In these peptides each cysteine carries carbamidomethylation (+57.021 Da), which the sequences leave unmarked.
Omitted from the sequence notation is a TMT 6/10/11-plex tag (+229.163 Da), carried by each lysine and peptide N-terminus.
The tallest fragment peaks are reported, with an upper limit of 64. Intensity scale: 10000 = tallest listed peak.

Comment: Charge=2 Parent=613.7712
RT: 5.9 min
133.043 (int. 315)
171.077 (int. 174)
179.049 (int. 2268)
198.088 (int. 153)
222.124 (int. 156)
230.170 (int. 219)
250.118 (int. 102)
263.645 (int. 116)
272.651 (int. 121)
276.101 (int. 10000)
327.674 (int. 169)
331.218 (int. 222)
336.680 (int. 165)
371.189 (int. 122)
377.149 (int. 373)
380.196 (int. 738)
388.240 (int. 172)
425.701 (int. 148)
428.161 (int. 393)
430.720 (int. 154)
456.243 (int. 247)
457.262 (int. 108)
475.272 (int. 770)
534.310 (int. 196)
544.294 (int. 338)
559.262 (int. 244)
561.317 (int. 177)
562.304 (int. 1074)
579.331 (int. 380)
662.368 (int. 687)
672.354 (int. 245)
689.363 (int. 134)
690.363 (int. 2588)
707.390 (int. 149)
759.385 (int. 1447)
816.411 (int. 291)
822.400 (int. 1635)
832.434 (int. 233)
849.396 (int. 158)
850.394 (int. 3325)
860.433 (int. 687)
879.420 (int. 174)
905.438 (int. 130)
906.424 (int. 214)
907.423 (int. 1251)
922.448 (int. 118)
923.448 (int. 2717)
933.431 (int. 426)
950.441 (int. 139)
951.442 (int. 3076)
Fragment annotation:
* 179.05 = y1 +C
* 276.10 = y2 +P
* 377.15 = y3 +T
* 331.22 = b1 +T
* 388.24 = b2 +G
* 475.27 = b3 +S
* 562.30 = b4 +S
* 690.36 = b5 +Q
* 850.39 = b6 +C
* 951.44 = b7 +T
* 457.26 = b3-H2O
* 544.29 = b4-H2O
* 672.35 = b5-H2O
* 933.43 = b7-H2O
* 534.31 = a4
* 662.37 = a5
* 822.40 = a6
* 923.45 = a7
* 133.04 = imm. C(cam)
* 230.17 = intact tag
Best candidate: TGSSQCTPC [0.99]
Monoisotopic mass: 1225.5270 Da | Cleavages seen: 8 of 8 | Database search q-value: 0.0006 | Measured neutral mass: 1225.528 Da | Specificity: one end was not made by the enzyme | Order not fixed by the main ion series: none

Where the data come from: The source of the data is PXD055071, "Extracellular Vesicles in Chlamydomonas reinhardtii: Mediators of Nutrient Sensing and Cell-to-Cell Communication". Biological source: Chlamydomonas reinhardtii. The study examines extracellular vesicles released by the green microalga Chlamydomonas reinhardtii at different growth stages and under nitrogen depletion. EV proteomes were compared across logarithmic growth, nitrogen depletion and plateau (stationary) stage cultures, each in triplicate. Recorded for this sample: material: extracellular vesicles from culture medium. Enzyme used for proteolysis: trypsin. The peptide ions were fragmented by HCD; the mass spectrometer was Orbitrap Fusion.